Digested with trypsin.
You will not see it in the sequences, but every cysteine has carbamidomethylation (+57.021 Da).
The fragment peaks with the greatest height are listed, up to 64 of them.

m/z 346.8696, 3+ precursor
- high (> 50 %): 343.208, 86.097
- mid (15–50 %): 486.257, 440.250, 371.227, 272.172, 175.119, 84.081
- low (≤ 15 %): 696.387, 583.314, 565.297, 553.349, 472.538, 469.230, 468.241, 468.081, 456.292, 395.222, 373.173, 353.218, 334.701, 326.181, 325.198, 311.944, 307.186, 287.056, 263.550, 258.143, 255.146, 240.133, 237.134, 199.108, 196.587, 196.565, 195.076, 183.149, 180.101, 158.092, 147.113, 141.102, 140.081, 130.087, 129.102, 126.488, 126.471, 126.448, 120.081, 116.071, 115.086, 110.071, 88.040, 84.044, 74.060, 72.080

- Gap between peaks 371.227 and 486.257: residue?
  They sit 115.030 apart, and that matches aspartate (D) (residue mass 115.027).

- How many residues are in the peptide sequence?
  Residues: 9.

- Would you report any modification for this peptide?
  No modification to report.

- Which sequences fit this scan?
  {"KEIDPIAPR": 0.99}

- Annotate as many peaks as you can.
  {"84.044": "imm(E-H2O)", "84.081": "imm(K-NH3)", "86.097": "imm(L/I)", "88.040": "imm(D)", "158.092": "y1-NH3", "175.119": "y1", "240.133": "b2-H2O", "255.146": "y2-NH3", "258.143": "b2", "272.172": "y2", "325.198": "y3-H2O", "326.181": "y3-NH3", "343.208": "y3", "353.218": "b3-H2O", "371.227": "b3", "456.292": "y4", "468.241": "b4-H2O", "469.230": "b4-NH3", "486.257": "b4", "553.349": "y5", "565.297": "b5-H2O", "583.314": "b5", "696.387": "b6"}